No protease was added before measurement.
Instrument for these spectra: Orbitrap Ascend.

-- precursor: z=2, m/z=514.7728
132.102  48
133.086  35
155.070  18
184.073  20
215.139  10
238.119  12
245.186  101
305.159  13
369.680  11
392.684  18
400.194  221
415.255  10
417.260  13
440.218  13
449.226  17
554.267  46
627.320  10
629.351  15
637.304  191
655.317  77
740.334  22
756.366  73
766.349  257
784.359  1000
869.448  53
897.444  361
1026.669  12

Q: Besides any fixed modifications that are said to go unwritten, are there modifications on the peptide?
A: No, nothing to report.

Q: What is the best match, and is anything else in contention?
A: RQDPGTELL (0.95)

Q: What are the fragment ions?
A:
ion	m/z
y1	132.102
y2	245.186
b7++	392.684
b3	400.194
b8-H2O++	440.218
b8++	449.226
b5	554.267
a6	627.320
y6	629.351
b6-H2O	637.304
b6	655.317
a7	756.366
b7-H2O	766.349
b7	784.359
a8	869.448
b8	897.444